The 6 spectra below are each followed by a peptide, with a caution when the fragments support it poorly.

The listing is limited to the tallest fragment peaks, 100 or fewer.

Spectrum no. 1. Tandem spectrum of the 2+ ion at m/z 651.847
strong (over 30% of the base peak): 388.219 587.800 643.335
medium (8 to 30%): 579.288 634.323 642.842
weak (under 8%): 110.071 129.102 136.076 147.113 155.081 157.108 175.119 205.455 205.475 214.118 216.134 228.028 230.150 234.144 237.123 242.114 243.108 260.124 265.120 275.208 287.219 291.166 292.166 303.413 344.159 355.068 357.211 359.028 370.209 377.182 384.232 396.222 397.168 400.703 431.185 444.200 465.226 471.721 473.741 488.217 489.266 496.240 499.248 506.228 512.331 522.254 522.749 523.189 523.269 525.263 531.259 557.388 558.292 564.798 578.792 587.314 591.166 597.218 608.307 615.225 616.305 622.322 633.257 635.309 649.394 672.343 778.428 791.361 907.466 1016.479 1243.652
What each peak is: 147.113 -> y1; 525.263 -> y4; 791.361 -> y6; 384.232 -> b3; 512.331 -> b4; 649.394 -> b5; 778.428 -> b6; 465.226 -> b7^2+; 522.254 -> b8^2+; 578.792 -> b9^2+; 129.102 -> y1-H2O; 357.211 -> y3-NH3; 1016.479 -> y8-NH3; 564.798 -> y9-H2O^2+; 642.842 -> precursor-H2O^2+; 643.335 -> precursor-NH3^2+; 110.071 -> H immonium
Peptide: RLNKHEENLK + a sodium ion in place of a proton (+21.982 Da) (site open)
Assignment confidence: moderate
Observed mass: 1301.679 Da

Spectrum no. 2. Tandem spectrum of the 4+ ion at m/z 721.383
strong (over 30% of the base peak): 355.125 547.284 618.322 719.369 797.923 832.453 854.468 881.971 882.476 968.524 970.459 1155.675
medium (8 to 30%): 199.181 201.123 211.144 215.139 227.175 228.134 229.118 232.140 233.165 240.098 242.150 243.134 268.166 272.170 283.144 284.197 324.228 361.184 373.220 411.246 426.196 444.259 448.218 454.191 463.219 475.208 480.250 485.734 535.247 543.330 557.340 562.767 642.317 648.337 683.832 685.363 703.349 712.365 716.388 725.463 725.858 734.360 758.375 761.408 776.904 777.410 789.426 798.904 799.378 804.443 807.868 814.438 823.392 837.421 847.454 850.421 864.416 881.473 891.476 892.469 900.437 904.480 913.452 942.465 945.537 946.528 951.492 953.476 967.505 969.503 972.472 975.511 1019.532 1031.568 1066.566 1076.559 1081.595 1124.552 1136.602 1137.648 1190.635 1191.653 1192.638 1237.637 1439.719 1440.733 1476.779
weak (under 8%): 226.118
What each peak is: 232.140 -> y2; 361.184 -> y3; 448.218 -> y4; 547.284 -> y5; 618.322 -> y6; 719.369 -> y7; 832.453 -> y8; 945.537 -> y9; 1155.675 -> y11; 475.208 -> b4; 823.392 -> b8; 970.459 -> b9; 485.734 -> b9^2+; 562.767 -> b11^2+; 683.832 -> b13^2+; 734.360 -> b14^2+; 807.868 -> b15^2+; 864.416 -> b16^2+; 814.438 -> y8-H2O; 942.465 -> a9; 268.166 -> int. PGL; 324.228 -> int. LPL
Peptide: C[Carbamidomethyl]GSR[Methyl]PPPGFPGLETM[Oxidation]LPLLLTAVSEGR
Assignment confidence: high
PTMs: carbamidomethylation on C1, methylation on R4 and oxidation on M15
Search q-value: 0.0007
Protein match: Multifunctional protein CAD (CAD, P27708)
Observed mass: 2881.503 Da

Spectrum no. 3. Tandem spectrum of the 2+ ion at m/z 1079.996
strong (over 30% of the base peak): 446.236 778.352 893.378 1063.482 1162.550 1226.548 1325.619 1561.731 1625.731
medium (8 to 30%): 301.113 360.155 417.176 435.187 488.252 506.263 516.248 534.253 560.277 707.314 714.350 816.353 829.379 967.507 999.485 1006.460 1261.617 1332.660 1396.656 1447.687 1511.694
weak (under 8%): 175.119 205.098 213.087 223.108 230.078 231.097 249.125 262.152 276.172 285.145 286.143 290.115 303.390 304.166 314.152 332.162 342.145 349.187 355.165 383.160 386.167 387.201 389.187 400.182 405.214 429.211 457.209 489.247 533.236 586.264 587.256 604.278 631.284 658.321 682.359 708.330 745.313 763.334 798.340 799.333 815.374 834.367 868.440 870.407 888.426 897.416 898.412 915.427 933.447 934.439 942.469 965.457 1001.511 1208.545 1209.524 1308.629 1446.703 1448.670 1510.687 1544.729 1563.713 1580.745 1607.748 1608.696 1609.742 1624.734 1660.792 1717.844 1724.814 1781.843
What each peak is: 175.119 -> y1; 262.152 -> y2; 349.187 -> y3; 446.236 -> y4; 560.277 -> y5; 707.314 -> y6; 778.352 -> y7; 893.378 -> y8; 1006.460 -> y9; 1063.482 -> y10; 1226.548 -> y11; 1325.619 -> y12; 1396.656 -> y13; 1511.694 -> y14; 1625.731 -> y15; 1724.814 -> y16; 1781.843 -> y17; 231.097 -> b2; 435.187 -> b4; 534.253 -> b5; 763.334 -> b7; 834.367 -> b8; 933.447 -> b9; 332.162 -> y3-NH3; 429.211 -> y4-NH3; 714.350 -> y7-CH4SO; 829.379 -> y8-CH4SO; 942.469 -> y9-CH4SO; 999.485 -> y10-CH4SO; 1162.550 -> y11-CH4SO; 1208.545 -> y11-H2O; 1209.524 -> y11-NH3; 1261.617 -> y12-CH4SO; 1332.660 -> y13-CH4SO; 1447.687 -> y14-CH4SO; 1561.731 -> y15-CH4SO; 1608.696 -> y15-NH3; 1660.792 -> y16-CH4SO; 213.087 -> b2-H2O; 360.155 -> b3-H2O; 417.176 -> b4-H2O; 516.248 -> b5-H2O; 631.284 -> b6-NH3; 745.313 -> b7-H2O; 816.353 -> b8-H2O; 915.427 -> b9-H2O; 506.263 -> a5; 205.098 -> int. FG; 230.078 -> int. NN[Deamidated]; 249.125 -> int. TF; 301.113 -> int. NN[Deamidated]A; 304.166 -> int. FGV; 386.167 -> int. GVNN[Deamidated]; 400.182 -> int. VNN[Deamidated]A; 405.214 -> int. TFGV
Peptide: ETFGVNN[Deamidated]AVYGIDAM[Oxidation]NPSSR
Assignment confidence: low
Also possible: ETFGVN[Deamidated]NAVYGIDAM[Oxidation]NPSSR [very low]
Protein match: Eukaryotic translation initiation factor 3 subunit J (EIF3J, O75822)
Observed mass: 2157.977 Da

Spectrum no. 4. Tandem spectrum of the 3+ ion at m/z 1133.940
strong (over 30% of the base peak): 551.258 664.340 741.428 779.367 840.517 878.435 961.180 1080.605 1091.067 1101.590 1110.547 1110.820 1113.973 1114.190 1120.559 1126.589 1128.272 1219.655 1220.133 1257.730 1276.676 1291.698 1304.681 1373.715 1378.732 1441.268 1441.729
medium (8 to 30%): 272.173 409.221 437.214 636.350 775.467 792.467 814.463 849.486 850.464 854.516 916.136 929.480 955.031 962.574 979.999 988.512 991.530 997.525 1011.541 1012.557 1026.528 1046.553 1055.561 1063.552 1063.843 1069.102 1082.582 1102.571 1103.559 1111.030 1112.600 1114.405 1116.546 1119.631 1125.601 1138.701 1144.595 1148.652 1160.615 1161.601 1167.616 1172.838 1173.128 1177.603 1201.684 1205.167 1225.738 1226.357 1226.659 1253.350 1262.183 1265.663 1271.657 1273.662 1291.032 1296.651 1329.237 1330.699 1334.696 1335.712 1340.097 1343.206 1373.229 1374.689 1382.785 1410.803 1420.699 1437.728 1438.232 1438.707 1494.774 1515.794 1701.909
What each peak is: 741.428 -> y7; 854.516 -> y8; 1080.605 -> y10; 1291.698 -> y12; 1378.732 -> y13; 1515.794 -> y14; 1091.067 -> y19^2+; 1126.589 -> y20^2+; 1304.681 -> y23^2+; 1373.229 -> y24^2+; 1437.728 -> y25^2+; 792.467 -> b7; 849.486 -> b8; 962.574 -> b9; 1148.652 -> b10; 1011.541 -> b17^2+; 1160.615 -> b20^2+; 1273.662 -> b22^2+; 1201.684 -> b11-H2O; 1046.553 -> b18-NH3^2+; 1128.272 -> precursor-NH3^3+; 437.214 -> int. LEHG; 1438.232 -> y25^2+ 13C
Peptide: VLLSLEHGLWAPNLH[Carbamidomethyl]FHSPNPEIPALLDGR
Assignment confidence: very low
Observed mass: 3398.798 Da

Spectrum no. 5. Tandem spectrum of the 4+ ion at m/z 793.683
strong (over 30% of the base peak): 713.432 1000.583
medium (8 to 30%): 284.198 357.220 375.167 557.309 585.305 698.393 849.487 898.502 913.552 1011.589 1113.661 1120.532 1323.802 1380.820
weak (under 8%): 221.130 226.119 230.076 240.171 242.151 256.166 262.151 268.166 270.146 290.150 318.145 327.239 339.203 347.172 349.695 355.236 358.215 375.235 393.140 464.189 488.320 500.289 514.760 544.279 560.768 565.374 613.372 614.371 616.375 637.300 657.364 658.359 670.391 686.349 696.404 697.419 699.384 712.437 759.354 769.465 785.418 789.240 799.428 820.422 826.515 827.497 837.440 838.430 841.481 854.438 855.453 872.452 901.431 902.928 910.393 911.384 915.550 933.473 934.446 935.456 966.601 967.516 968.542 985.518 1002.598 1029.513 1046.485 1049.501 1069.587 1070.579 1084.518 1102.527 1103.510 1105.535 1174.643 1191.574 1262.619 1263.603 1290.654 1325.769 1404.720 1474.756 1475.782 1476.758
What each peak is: 262.151 -> y2; 375.235 -> y3; 488.320 -> y4; 616.375 -> y5; 713.432 -> y6; 357.220 -> y6^2+; 826.515 -> y7; 913.552 -> y8; 1000.583 -> y9; 1113.661 -> y10; 1323.802 -> y12; 1380.820 -> y13; 849.487 -> y16^2+; 284.198 -> b3; 355.236 -> b4; 565.374 -> b6; 712.437 -> b7; 898.502 -> b8; 1011.589 -> b9; 1174.643 -> b10; 1474.756 -> b13; 358.215 -> y3-NH3; 696.404 -> y6-NH3; 327.239 -> a4; 226.119 -> int. PQ; 230.076 -> int. DN; 242.151 -> int. QL; 268.166 -> int. GPI; 318.145 -> int. PGY; 339.203 -> int. LPQ; 375.167 -> int. PGYG; 393.140 -> int. YDN; 544.279 -> int. PLFE[Carbamidomethyl]; 585.305 -> int. PGYGPI; 657.364 -> int. PLFE[Carbamidomethyl]L; 820.422 -> int. PLFE[Carbamidomethyl]LY
Peptide: LVAAPLFE[Carbamidomethyl]LYDNAPGYGPIISSLPQLLSR
Assignment confidence: moderate
Observed mass: 3170.703 Da

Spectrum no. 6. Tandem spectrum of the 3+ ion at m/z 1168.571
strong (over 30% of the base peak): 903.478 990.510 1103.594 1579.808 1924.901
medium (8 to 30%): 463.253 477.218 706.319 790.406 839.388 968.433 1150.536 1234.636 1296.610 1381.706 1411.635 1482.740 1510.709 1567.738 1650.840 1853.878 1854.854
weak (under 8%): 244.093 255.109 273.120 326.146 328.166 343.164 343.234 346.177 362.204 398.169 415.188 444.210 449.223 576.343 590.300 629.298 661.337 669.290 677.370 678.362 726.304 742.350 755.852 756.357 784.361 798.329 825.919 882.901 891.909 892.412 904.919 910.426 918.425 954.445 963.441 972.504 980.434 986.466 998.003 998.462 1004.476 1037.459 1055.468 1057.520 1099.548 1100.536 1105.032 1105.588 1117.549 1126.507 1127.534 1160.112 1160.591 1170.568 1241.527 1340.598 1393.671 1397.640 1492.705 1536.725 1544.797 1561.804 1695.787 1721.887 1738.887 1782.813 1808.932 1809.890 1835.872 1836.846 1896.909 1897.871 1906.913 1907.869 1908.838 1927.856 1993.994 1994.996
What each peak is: none
Peptide: not identified
Observed mass: 3502.691 Da

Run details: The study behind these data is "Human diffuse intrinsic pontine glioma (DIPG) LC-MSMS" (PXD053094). Organism: Homo sapiens. Protein cleavage by trypsin. Acquired on Q Exactive HF with HCD.